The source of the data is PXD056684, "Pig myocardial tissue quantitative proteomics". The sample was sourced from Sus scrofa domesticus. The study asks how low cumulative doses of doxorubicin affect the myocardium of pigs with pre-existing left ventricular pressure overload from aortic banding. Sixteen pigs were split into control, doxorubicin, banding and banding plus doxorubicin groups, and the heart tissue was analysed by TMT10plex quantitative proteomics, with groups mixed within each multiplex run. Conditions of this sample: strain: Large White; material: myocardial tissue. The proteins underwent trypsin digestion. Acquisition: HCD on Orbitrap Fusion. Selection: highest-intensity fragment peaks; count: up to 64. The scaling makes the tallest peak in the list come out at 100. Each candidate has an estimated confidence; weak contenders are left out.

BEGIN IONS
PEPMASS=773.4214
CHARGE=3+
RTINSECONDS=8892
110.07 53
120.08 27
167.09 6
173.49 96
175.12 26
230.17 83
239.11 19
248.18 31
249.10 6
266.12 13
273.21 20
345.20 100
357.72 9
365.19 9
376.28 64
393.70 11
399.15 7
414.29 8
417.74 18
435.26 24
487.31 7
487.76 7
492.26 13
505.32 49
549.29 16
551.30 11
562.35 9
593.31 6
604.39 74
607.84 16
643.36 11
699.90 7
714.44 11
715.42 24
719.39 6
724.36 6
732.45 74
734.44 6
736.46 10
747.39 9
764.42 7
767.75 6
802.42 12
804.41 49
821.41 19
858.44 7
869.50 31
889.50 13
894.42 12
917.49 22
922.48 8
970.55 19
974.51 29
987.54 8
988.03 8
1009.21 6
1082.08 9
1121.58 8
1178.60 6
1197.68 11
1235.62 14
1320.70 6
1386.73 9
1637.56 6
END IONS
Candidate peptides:
#1 [TMT6plex]-N[Deamidated]FGPTGIGFGGLTHQVEK[TMT6plex] (prob. 0.99)
Modifications: a TMT 6/10/11-plex tag on the N-terminus, deamidation on N1 and a TMT 6/10/11-plex tag on K18
Formula: C100[13C]8H166N24[15N]2O30
Calculated monoisotopic mass: 2317.2472 Da
Precursor mass error: -2.1 ppm
Explained intensity: 68%
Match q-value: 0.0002
Neutral mass: 2317.242 Da
Order not fixed by the main ion series: P4-T5
Fragment assignments:
110.07	immonium H
120.08	immonium F
230.17	whole tag
239.11	internal-TH
266.12	internal-HQ
345.20	b_1
357.72	y_4-H2O++
365.19	internal-HQV
376.28	y_1
435.26	y_5++
487.31	y_2-H2O
492.26	b_2
505.32	y_2
549.29	b_3
604.39	y_3
714.44	y_4-H2O
715.42	y_4-NH3
719.39	a_5
732.45	y_4
747.39	b_5
767.75	prec-NH3+++
804.41	b_6
869.50	y_5
889.50	a_7
917.49	b_7
970.55	y_6
974.51	b_8
987.54	y_17++
1121.58	b_9
1178.60	b_10
1197.68	y_9
1235.62	b_11